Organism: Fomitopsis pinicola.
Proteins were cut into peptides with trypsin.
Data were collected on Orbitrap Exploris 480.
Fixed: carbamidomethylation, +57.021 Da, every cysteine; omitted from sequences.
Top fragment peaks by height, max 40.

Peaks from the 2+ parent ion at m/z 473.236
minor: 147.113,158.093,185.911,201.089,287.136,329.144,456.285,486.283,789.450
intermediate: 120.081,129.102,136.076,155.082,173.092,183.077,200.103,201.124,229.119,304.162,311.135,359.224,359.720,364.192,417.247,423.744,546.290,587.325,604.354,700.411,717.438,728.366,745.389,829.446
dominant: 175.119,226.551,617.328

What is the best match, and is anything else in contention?
EAQAEIER
ID confidence: very likely, 95%

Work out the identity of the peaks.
{"158.09": "y1-NH3", "173.09": "a2", "175.12": "y1", "183.08": "b2-H2O", "200.10": "int(AQ)", "201.09": "b2", "287.14": "y2-NH3", "304.16": "y2", "311.14": "b3-H2O", "329.14": "b3", "364.19": "y6-H2O++", "417.25": "y3", "546.29": "y4", "617.33": "y5", "728.37": "y6-NH3", "745.39": "y6"}